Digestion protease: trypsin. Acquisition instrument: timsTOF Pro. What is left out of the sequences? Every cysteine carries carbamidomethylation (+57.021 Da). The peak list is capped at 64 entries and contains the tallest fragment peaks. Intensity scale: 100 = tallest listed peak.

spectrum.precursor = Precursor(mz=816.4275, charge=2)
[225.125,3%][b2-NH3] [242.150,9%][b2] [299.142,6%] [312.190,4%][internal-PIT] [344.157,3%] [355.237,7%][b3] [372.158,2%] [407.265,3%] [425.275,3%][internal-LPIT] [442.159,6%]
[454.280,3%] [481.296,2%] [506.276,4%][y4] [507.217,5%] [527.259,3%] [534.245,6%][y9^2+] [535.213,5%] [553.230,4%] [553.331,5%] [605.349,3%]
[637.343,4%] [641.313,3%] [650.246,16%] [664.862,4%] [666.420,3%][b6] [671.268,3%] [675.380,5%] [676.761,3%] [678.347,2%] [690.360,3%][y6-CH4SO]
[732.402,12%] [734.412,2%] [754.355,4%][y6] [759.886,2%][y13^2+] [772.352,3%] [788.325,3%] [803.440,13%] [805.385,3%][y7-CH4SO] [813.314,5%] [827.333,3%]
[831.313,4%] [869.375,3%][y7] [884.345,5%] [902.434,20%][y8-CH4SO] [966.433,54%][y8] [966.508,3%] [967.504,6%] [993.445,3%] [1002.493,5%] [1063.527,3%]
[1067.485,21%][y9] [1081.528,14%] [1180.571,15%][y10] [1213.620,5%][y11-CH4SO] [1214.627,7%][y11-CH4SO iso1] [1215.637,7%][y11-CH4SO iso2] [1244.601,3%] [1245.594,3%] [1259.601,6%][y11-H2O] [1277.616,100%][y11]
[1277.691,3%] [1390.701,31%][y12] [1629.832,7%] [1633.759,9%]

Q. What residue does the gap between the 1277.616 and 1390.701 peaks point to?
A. The step is 113.085; leucine or isoleucine (L/I) has residue mass 113.084 and matches it.

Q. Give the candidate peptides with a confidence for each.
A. IQLPITPDM(ox)TPSFR (99%)

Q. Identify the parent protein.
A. Complement C4B (Chido/Rodgers blood group) (c4b, A0A674E8Q3, Salmo trutta), residues 512 to 525; the same sequence is also encoded elsewhere (other genes: 1).

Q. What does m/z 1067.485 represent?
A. For m/z 1067.485, the assignment is y9: the last 9 residues (TPDMTPSFR), charge 1+.